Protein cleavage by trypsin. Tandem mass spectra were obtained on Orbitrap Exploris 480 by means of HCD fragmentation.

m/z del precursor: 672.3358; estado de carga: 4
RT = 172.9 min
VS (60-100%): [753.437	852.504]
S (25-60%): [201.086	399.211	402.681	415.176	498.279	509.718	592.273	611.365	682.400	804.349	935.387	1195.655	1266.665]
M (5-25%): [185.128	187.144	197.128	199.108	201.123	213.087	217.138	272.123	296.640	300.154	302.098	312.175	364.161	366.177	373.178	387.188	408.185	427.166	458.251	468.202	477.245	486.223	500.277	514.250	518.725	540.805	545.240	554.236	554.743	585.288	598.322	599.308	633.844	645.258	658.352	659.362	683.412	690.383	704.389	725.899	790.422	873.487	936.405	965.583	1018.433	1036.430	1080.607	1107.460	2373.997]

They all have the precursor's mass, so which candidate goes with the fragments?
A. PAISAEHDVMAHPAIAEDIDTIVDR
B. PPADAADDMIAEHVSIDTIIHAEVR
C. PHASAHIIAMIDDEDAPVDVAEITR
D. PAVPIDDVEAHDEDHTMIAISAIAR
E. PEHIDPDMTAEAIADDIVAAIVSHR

E

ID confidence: 99%
Fragment matches:
312.175,y(2)
399.211,y(3)
498.279,y(4)
611.365,y(5)
682.400,y(6)
753.437,y(7)
852.504,y(8)
965.583,y(9)
1080.607,y(10)
540.805,y(10)^2+
1195.655,y(11)
598.322,y(11)^2+
1266.665,y(12)
633.844,y(12)^2+
690.383,y(13)^2+
725.899,y(14)^2+
790.422,y(15)^2+
364.161,b(3)
477.245,b(4)
592.273,b(5)
296.640,b(5)^2+
804.349,b(7)
402.681,b(7)^2+
935.387,b(8)
468.202,b(8)^2+
1036.430,b(9)
518.725,b(9)^2+
1107.460,b(10)
554.236,b(10)^2+
1018.433,b(9)-H2O
509.718,b(9)-H2O^2+
545.240,b(10)-H2O^2+
199.108,a(2)
185.128,int(AI)
201.086,int(AE)
213.087,int(DP)
272.123,int(AEA)
300.154,int(IAD)
302.098,int(ADD)
366.177,int(HID)
645.258,int(PDMTAE)
554.743,b(10)^2+ M+1